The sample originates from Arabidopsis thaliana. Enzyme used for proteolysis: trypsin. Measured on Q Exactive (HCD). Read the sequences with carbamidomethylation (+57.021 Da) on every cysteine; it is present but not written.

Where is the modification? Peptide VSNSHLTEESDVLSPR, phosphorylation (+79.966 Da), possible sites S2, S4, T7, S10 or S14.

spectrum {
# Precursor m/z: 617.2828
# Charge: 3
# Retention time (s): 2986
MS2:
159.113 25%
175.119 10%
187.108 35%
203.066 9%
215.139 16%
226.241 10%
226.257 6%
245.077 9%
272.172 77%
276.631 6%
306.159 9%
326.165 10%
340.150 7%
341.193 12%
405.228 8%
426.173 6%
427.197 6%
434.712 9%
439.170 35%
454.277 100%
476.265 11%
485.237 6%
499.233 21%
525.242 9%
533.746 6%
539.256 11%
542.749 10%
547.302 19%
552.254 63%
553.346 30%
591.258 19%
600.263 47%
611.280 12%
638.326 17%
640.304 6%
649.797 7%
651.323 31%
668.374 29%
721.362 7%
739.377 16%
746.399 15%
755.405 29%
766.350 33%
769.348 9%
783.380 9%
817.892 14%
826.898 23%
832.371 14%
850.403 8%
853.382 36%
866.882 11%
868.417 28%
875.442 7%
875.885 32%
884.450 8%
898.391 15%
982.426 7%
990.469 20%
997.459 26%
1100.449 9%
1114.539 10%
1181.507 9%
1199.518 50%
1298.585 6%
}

Localized to S14: VSNSHLTEESDVLS[+79.9663]PR. Modification at S14 explains y(4) at 552.254, b(11)++ at 600.263 and b(11) at 1199.518; modification at S10 does not. y(4) at 552.254, b(11)++ at 600.263 and b(11) at 1199.518 will fit S14 but will not fit T7. The observation of y(4) at 552.254, b(11)++ at 600.263 and b(11) at 1199.518 is consistent with S14 and inconsistent with S4.

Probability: 0.99
Peak assignments:
159.11: a(2)
175.12: y(1)
187.11: b(2)
203.07: int(SD)
215.14: int(LT)
272.17: y(2)
276.63: y(4)++
326.17: y(5)++
341.19: y(3)-H3PO4
426.17: int(SNSH)
427.20: y(7)++
434.71: b(8)++
439.17: y(3)
454.28: y(4)-H3PO4
499.23: b(9)++
525.24: b(5)
533.75: b(10)-H2O++
542.75: b(10)++
552.25: y(4)
553.35: y(5)-H3PO4
591.26: b(11)-H2O++
600.26: b(11)++
611.28: p-H2O+++
638.33: b(6)
649.80: b(12)++
651.32: y(5)
668.37: y(6)-H3PO4
721.36: b(7)-H2O
739.38: b(7)
755.41: y(7)-H3PO4
766.35: y(6)
783.38: y(14)-H3PO4++
826.90: y(15)-H3PO4++
832.37: y(14)++
850.40: b(8)-H2O
853.38: y(7)
866.88: y(15)-H2O++
868.42: b(8)
875.89: y(15)++
884.45: y(8)-H3PO4
982.43: y(8)
997.46: b(9)
1114.54: y(10)-H3PO4
1181.51: b(11)-H2O
1199.52: b(11)
1298.59: b(12)